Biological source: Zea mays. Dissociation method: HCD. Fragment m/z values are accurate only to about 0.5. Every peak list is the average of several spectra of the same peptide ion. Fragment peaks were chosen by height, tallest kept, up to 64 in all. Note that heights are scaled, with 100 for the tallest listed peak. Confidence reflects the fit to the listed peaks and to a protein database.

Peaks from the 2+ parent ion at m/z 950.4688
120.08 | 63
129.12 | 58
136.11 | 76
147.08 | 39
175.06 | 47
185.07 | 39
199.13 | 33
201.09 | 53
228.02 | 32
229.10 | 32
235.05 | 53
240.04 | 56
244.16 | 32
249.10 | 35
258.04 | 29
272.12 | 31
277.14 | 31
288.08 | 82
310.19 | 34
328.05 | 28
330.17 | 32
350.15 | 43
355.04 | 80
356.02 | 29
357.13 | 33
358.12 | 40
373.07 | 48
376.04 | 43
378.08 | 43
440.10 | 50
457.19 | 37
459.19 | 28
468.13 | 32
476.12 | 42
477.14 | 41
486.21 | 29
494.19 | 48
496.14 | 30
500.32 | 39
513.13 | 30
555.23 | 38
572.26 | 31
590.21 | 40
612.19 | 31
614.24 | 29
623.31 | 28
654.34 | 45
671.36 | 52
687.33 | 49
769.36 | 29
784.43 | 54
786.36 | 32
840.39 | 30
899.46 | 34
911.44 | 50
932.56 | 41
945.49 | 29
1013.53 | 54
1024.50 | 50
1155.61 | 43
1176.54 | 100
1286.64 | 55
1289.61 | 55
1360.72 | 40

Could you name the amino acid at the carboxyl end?
K, lysine.

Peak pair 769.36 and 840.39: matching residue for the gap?
Gap: 71.03 | Match: alanine (A) | Residue mass: 71.04

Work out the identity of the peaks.
y1 +K = 147.08; y5 = 555.23; y6 +V = 654.34; y7 +D = 769.36; y8 +A = 840.39; y9 +A = 911.44; y10 +L = 1024.50; y10(2+) = 513.13; y11 +M = 1155.61; y12 +M = 1286.64; b2 +EQ = 258.04; b3 +D = 373.07; b4 +I = 486.21; b5 +Q = 614.24; b2-H2O = 240.04; b3-H2O = 355.04; b4-H2O = 468.13

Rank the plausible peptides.
EQDIQMMLAADVHLGTK
Probability correct: 99%
Lower-ranked matches: none in contention

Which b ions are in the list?
b2, b3, b4 and b5.

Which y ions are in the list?
y1, y5, y6, y7, y8, y9, y10, y11 and y12.

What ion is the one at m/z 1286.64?
Peak m/z 1286.64 -> y12: the last 12 residues (MMLAADVHLGTK), charge 1+.